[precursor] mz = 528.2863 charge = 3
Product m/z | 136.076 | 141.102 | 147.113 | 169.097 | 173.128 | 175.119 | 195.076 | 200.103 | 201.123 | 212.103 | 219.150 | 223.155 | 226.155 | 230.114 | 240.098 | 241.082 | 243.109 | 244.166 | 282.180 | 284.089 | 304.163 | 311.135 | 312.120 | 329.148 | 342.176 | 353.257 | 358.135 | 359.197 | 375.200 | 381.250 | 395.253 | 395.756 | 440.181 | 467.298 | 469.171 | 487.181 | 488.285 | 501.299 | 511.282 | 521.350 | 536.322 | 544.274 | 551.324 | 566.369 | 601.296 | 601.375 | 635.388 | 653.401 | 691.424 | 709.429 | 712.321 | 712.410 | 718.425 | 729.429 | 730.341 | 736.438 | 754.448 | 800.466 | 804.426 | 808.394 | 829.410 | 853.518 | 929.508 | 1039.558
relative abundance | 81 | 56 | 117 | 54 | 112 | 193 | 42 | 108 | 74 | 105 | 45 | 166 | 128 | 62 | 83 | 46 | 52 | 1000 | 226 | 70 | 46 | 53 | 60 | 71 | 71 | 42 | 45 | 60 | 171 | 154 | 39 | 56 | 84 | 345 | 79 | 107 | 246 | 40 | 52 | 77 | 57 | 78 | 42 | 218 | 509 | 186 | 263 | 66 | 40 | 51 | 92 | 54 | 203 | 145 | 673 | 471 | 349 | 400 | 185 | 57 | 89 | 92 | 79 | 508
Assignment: (+57.02)-KPALVSTVEGGQDPK
Certainty: 0.65
Other possibilities: K(+57.02)PALVSTVEGGQDPK [0.05]
Neutral mass: 1581.837 Da
Annotated peaks under the best match:
y1	147.113
y2	244.166
y3	359.197
y5	544.274
y6	601.296
y7	730.341
y8	829.410
b4	467.298
b5	566.369
b6	653.401
b7	754.448
b8	853.518
y2-H2O	226.155
y7-H2O	712.321
b3-NH3(2+)	169.097
b6-H2O	635.388
b7-H2O	736.438
int. TV-CO	173.128
int. TV	201.123
int. GGQ	243.109
int. PAL	282.180
int. GGQD	358.135
int. PALV	381.250

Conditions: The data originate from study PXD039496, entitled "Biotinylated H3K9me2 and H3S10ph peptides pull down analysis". The sample was obtained from Mus musculus. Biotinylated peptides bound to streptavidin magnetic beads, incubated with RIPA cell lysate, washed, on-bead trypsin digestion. Recorded for this sample: strain: EGFP-SSC cell line; material: spermatogonial stem cell lysate; treatment: H3S10ph peptide bait; time: 48 h differentiation co-culture; extract: biotin-streptavidin peptide pull-down, on-bead digest. The protein sample was treated with trypsin for digestion. Spectra from Orbitrap Fusion Lumos. The software merged each recognised isotope cluster into one peak at charge 1.